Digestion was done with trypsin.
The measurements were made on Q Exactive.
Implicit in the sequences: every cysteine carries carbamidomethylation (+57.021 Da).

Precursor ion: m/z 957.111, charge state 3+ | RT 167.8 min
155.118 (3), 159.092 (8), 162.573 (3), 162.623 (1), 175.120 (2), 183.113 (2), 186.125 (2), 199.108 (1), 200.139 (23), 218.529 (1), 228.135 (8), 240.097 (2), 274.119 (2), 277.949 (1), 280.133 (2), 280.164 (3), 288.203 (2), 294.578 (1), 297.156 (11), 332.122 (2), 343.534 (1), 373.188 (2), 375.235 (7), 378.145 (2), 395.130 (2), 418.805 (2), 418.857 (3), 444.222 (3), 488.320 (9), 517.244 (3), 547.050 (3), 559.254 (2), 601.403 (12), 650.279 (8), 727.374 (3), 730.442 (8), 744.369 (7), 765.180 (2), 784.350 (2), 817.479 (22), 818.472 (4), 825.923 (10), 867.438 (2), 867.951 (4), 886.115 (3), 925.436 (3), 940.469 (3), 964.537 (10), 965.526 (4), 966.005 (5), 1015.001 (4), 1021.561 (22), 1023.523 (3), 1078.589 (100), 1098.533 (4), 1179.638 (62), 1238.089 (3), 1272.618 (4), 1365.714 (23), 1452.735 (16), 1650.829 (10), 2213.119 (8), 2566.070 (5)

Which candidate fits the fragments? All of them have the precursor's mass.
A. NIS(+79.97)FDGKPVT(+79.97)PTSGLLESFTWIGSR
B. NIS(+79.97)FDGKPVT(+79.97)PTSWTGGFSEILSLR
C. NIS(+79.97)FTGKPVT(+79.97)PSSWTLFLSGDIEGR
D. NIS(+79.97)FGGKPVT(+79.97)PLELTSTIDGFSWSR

Answer: B
b and y ions with a match: 9 for A, 19 for B, 4 for C and 5 for D.

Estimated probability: 0.99
Interpreted peaks: 159.09 (immonium W), 175.12 (y1), 186.13 (internal-GK), 199.11 (internal-PT), 200.14 (a2), 228.14 (b2), 274.12 (internal-SW), 288.20 (y2), 297.16 (b3-H3PO4), 375.24 (y3), 378.15 (internal-PVT(+79.97)), 395.13 (b3), 444.22 (b4-H3PO4), 488.32 (y4), 559.25 (b5-H3PO4), 601.40 (y5), 730.44 (y6), 744.37 (b7-H3PO4), 817.48 (y7), 825.92 (y15++), 867.44 (y16-H3PO4++), 964.54 (y8), 965.53 (y18-H3PO4++), 1021.56 (y9), 1078.59 (y10), 1098.53 (y20-NH3++), 1179.64 (y11), 1238.09 (y22++), 1272.62 (y23-H3PO4++), 1365.71 (y12), 1452.74 (y13), 1650.83 (y15), 2213.12 (y20)